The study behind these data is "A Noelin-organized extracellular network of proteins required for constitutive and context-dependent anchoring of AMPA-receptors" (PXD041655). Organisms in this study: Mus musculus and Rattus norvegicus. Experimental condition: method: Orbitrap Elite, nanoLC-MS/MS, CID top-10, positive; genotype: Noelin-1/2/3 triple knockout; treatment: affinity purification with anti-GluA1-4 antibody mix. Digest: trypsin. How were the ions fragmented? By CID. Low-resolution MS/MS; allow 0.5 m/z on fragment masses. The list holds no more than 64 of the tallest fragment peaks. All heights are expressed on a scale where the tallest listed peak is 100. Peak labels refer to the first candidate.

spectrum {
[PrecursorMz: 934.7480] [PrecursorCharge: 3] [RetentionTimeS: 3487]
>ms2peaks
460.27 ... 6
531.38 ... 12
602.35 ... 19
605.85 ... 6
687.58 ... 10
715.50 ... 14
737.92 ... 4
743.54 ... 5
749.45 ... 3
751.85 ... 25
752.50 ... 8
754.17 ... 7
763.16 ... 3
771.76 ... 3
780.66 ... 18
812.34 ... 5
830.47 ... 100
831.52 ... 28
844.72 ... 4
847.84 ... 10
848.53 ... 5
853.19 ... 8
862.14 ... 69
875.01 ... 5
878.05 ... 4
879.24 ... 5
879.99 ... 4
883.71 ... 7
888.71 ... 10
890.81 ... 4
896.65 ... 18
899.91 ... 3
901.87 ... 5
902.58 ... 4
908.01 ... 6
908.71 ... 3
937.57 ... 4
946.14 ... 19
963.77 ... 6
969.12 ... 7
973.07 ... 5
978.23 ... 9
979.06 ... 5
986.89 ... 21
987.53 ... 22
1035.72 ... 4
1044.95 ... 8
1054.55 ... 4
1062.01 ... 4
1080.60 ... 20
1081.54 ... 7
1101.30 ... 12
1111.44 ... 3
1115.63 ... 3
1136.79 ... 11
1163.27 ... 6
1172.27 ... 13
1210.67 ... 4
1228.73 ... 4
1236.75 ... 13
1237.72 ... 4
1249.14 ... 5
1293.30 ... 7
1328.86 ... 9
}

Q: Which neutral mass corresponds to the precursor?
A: 2801.222 Da; that is (m/z − 1.00728) times 3.

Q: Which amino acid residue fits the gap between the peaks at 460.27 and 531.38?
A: A gap of 71.11 fits alanine (A), residue mass 71.04.

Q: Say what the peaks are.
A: 460.27 y4 | 531.38 y5 +A | 602.35 y6 +A | 715.50 y7 +L | 830.47 y8 +D | 1080.60 y10 +C(+47.98)V | 875.01 y15++ | 1054.55 b9 | 1210.67 b10 +R | 605.85 b10++ | 687.58 b11++ +Y | 751.85 b12++ +E | 780.66 b13++ +G | 862.14 b14++ +Y | 937.57 b15++ +C(+47.98) | 986.89 b16++ +V | 1101.30 b18++ +DL | 1136.79 b19++ +A | 1172.27 b20++ +A | 1236.75 b21++ +E | 1293.30 b22++ +I | 1328.86 b23++ +A | 978.23 b16-H2O++ | 831.52 y8 13C | 1081.54 y10 13C

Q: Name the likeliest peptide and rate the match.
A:
  NHEMLEGNERYEGYC(+47.98)VDLAAEIAK 90%

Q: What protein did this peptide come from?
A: Glutamate receptor 2 (Gria2, P23819, Mus musculus), residues 432 to 455; number of other genes with the same peptide: 1.